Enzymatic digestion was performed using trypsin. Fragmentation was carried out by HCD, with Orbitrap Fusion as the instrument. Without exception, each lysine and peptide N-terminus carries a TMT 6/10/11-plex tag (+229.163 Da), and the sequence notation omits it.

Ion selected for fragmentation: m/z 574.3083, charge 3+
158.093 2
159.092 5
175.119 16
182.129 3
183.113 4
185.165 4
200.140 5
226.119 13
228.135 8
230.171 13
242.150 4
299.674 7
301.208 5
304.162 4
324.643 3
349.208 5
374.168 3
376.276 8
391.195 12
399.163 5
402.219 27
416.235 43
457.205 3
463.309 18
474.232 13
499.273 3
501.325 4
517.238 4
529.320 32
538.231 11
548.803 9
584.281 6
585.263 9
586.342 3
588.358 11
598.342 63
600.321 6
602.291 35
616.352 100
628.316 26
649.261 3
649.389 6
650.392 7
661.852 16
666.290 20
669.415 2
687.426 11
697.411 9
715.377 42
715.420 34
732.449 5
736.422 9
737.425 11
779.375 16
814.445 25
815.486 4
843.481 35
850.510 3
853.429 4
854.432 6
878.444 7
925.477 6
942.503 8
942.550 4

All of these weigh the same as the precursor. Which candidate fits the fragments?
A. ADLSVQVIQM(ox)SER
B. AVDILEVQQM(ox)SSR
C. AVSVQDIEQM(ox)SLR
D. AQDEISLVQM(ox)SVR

A, that is, ADLSVQVIQM(ox)SER. b and y ion matches: 14 for A, 2 for B, 4 for C and 2 for D.

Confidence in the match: 0.99
Ion assignments: 158.09 (y1-NH3); 175.12 (y1); 200.14 (int. VQ-CO); 228.14 (int. VQ); 230.17 (cleaved tag); 242.15 (int. IQ); 301.21 (b1); 304.16 (y2); 324.64 (y5-H2O^2); 374.17 (y3-NH3); 391.20 (y3); 416.24 (b2); 474.23 (y4-CH4SO); 501.33 (a3); 529.32 (b3); 538.23 (y4); 588.36 (a4); 598.34 (b4-H2O); 602.29 (y5-CH4SO); 616.35 (b4); 649.26 (y5-NH3); 666.29 (y5); 687.43 (a5); 697.41 (b5-H2O); 715.38 (y6-CH4SO); 715.42 (b5); 779.38 (y6); 814.45 (y7-CH4SO); 815.49 (a6); 843.48 (b6); 878.44 (y7); 942.50 (y8-CH4SO); 942.55 (b7)